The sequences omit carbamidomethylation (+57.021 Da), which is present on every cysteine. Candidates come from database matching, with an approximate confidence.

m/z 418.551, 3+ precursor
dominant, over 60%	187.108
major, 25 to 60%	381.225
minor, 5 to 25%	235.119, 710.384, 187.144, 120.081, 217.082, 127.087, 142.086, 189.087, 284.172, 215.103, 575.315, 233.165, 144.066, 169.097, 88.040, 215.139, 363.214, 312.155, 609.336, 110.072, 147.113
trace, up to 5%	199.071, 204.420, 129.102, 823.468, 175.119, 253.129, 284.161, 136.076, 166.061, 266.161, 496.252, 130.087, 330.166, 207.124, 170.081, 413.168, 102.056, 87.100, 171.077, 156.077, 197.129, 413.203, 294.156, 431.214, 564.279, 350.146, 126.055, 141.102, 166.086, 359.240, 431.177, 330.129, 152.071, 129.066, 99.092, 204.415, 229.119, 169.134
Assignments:
| m/z | ion |
|---|---|
| 147.113 | y1 |
| 284.172 | y2 |
| 381.225 | y3 |
| 496.252 | y4 |
| 609.336 | y5 |
| 710.384 | y6 |
| 823.468 | y7 |
| 215.103 | b2 |
| 330.129 | b3 |
| 431.177 | b4 |
| 129.102 | y1-18 |
| 130.087 | y1-17 |
| 266.161 | y2-18 |
| 363.214 | y3-18 |
| 413.168 | b4-18 |
| 88.040 | a1 |
| 187.108 | a2 |
| 187.144 | internal TI-28 |
| 189.087 | internal DT-28 |
| 197.129 | internal TI-18 |
| 199.071 | internal DT-18 |
| 207.124 | internal PH-28 |
| 215.139 | internal TI |
| 217.082 | internal DT |
| 229.119 | internal LD |
| 235.119 | internal PH |
| 312.155 | internal DTI-18 |
| 330.166 | internal DTI |
| 350.146 | internal DPH |
| 431.214 | internal DTIT |
| 110.072 | imm H |
Assignment: DVDTITLDPHK
Probability: 0.99
Alternatives: none found
Formula: C54H88N14O20 | Monoisotopic mass: 1252.6299 Da | Intensity explained: 71% | Cleavages seen: 9 of 10 | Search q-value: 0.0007 | Neutral mass: 1252.631 Da | Stretches of unproven order: D1-V2

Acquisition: The proteins underwent trypsin digestion. The measurements were made on Q Exactive.